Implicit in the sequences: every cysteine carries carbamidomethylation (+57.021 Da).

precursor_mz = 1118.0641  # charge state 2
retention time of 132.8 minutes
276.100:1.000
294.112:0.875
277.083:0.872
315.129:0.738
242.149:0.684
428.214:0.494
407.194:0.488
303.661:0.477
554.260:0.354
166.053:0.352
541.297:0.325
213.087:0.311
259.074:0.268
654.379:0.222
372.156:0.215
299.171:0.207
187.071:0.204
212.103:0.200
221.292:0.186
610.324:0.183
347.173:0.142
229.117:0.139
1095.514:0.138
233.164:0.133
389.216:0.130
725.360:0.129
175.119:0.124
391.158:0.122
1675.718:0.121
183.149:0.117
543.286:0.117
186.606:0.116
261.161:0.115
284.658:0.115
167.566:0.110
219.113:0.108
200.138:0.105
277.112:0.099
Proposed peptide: GEQILLSDNAASLAVQAFLQM(ox)
Chance of being right: 0.90
Next best: none close
Modifications: oxidation on M21
Chemical formula: C97H159N25O33S
Calculated monoisotopic mass: 2234.1253 Da
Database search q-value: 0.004
Protein match: Metaxin-2 (MTX2, O75431)
Residues: 30-50
Taxon: Homo sapiens
Order not fixed by the main ion series: G1-E2, S7-A17
Ions assigned: 166.053 y1; 187.071 b2; 219.113 internal AF; 233.164 internal FL-CO; 242.149 internal QI; 261.161 internal FL; 276.100 y2-H2O; 277.083 y2-NH3; 294.112 y2; 299.171 internal AVQ; 315.129 b3; 347.173 internal QAF; 389.216 internal FLQ; 407.194 y3; 428.214 b4; 541.297 b5; 554.260 y4; 654.379 b6

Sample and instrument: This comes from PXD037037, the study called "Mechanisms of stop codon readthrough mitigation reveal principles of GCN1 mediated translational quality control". Species in the dataset: Caenorhabditis elegans and Homo sapiens. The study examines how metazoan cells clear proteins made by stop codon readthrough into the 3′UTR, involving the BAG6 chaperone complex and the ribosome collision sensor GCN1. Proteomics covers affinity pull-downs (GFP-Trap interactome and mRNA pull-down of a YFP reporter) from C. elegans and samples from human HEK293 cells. The sample was digested using trypsin. These are HCD spectra acquired on Q Exactive HF.